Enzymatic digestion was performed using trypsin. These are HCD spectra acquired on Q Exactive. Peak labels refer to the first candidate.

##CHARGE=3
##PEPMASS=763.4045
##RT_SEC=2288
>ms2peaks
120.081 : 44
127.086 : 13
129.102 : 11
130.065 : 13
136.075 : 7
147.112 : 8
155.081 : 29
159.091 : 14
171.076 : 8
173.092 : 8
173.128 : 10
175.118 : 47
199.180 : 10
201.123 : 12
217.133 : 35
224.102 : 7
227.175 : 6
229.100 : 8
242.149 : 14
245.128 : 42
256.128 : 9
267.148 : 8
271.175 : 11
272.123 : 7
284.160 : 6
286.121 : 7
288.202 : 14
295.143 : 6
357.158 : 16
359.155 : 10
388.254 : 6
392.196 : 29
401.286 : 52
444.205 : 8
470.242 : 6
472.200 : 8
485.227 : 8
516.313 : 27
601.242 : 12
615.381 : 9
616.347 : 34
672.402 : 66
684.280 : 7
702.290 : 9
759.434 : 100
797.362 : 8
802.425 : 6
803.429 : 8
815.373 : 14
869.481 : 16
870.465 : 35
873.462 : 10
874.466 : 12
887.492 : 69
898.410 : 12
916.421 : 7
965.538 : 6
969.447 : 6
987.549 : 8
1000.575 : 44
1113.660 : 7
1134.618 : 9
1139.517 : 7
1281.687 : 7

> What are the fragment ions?
175.118 (y1) | 288.202 (y2) | 401.286 (y3) | 516.313 (y4) | 615.381 (y5) | 672.402 (y6) | 759.434 (y7) | 887.492 (y8) | 1000.575 (y9) | 1113.660 (y10) | 155.081 (b2) | 286.121 (b3) | 472.200 (b4) | 601.242 (b5) | 702.290 (b6) | 815.373 (b7) | 916.421 (b8) | 271.175 (y2-NH3) | 869.481 (y8-H2O) | 870.465 (y8-NH3) | 684.280 (b6-H2O) | 797.362 (b7-H2O) | 898.410 (b8-H2O) | 969.447 (b9-H2O) | 127.086 (a2) | 444.205 (a4) | 173.092 (int(TA)) | 173.128 (int(SL-CO)) | 199.180 (int(LL-CO)) | 201.123 (int(SL)) | 227.175 (int(LL)) | 229.100 (int(PM)) | 242.149 (int(LQ)) | 272.123 (int(GVD)) | 359.155 (int(SGVD)) | 159.091 (Imm-W)

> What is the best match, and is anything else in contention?
GPMWETITATSLLQSGVDIIR (0.99)

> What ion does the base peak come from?
The annotation at m/z 759.434 is y7, which stands for the last 7 residues (SGVDIIR), charge 1+.